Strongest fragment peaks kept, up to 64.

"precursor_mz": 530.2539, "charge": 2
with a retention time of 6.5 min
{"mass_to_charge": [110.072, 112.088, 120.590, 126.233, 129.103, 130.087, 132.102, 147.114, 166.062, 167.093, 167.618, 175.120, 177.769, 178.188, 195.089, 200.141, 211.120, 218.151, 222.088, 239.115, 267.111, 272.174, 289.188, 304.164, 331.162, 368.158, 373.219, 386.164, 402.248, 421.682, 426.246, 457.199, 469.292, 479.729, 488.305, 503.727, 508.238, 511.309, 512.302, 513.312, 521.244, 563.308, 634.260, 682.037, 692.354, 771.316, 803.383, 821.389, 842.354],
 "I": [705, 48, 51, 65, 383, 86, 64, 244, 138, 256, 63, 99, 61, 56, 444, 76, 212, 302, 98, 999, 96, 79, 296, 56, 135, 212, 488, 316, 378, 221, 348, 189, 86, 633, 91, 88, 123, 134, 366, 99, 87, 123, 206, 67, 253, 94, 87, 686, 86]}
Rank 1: THEEHHAAK
ID confidence: 0.99
Molecular formula: C44H66N16O15 | Share of listed intensity explained: 66% | Order taken from the database: none
Assignments: 239.115 [b2]; 110.072 [immonium H]; 821.389 [y7]; 479.729 [y8++]; 129.103 [y1-H2O]; 426.246 [y4]; 386.164 [b6++]; 218.151 [y2]; 289.188 [y3]; 692.354 [y6]; 147.114 [y1]; 421.682 [b7++]; 211.120 [a2]; 368.158 [b3]; 634.260 [b5]; 457.199 [b8++]; 563.308 [y5]; 267.111 [int HE]; 771.316 [b6]; 803.383 [y7-H2O]; 521.244 [parent-H2O++]; 130.087 [y1-NH3]; 842.354 [b7]; 200.141 [y2-H2O]

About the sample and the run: The sample is from Homo sapiens. Sample conditions: material: cell line; strain: A2780. Proteins were subjected to digestion with trypsin. Method used for fragmentation: HCD.